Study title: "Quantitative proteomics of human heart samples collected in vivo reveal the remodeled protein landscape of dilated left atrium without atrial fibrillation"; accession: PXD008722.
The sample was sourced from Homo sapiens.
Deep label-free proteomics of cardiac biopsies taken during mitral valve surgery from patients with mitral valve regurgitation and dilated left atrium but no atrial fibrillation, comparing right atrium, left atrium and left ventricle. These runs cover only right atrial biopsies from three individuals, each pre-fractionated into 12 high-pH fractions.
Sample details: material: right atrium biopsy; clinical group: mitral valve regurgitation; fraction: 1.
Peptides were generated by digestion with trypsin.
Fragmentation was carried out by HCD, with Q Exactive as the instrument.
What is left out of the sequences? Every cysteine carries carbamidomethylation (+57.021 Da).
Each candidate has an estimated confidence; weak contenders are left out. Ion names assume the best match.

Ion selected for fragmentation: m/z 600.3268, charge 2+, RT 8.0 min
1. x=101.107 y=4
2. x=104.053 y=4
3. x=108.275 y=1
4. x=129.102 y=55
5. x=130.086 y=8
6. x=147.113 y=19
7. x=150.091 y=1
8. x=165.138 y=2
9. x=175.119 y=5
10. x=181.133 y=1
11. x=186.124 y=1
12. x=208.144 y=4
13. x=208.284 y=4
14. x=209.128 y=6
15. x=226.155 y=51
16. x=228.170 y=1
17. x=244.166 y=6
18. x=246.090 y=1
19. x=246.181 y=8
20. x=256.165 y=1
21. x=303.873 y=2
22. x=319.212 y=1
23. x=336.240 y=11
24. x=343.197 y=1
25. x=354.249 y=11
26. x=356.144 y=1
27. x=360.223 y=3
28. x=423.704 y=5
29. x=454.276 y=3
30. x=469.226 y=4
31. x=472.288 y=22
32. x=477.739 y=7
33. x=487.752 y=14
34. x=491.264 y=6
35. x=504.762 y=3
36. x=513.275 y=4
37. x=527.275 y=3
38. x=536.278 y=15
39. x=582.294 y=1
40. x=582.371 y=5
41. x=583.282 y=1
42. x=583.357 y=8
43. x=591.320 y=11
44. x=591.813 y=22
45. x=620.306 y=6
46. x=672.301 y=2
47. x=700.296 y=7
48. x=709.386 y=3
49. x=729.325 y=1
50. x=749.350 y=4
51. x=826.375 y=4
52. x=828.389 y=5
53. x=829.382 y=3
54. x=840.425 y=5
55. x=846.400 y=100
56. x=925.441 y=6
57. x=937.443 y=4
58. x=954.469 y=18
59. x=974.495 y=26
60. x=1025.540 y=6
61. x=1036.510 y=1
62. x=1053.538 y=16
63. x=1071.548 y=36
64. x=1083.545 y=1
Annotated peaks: 101.107 -> a(1)+, 104.053 -> immonium M, 129.102 -> y(1)-H2O+, 130.086 -> y(1)-NH3+, 147.113 -> y(1)+, 208.144 -> b(2)-H2O+, 209.128 -> b(2)-NH3+, 226.155 -> b(2)+, 228.170 -> y(2)-H2O+, 246.090 -> int MN, 246.181 -> y(2)+, 336.240 -> b(3)-H2O+, 343.197 -> y(3)-NH3+, 354.249 -> b(3)+, 356.144 -> int PEE, 360.223 -> y(3)+, 423.704 -> y(7)++, 469.226 -> b(8)-NH3++, 477.739 -> b(8)++, 487.752 -> y(8)++, 491.264 -> y(4)+, 527.275 -> b(9)++, 536.278 -> y(9)++, 591.320 -> precursor-H2O++, 591.813 -> precursor-NH3++, 620.306 -> y(5)+, 700.296 -> int PEEMNV, 709.386 -> b(6)+, 749.350 -> y(6)+, 828.389 -> y(7)-H2O+, 829.382 -> y(7)-NH3+, 840.425 -> b(7)+, 846.400 -> y(7)+, 937.443 -> b(8)-NH3+, 954.469 -> b(8)+, 974.495 -> y(8)+, 1025.540 -> a(9)+, 1036.510 -> b(9)-NH3+, 1053.538 -> b(9)+, 1071.548 -> y(9)+
Peptide call: KPKPEEMNVK - 99%
Mods: none
Chemical formula: C52H90N14O16S
Theoretical neutral mass: 1198.6380 Da
Precursor mass error: +0.9 ppm
Bonds covered: 9 of 9
Taxon: Homo sapiens
Precursor neutral mass: 1198.639 Da
Termini: one end was not made by the enzyme
Order not fixed by the main ion series: none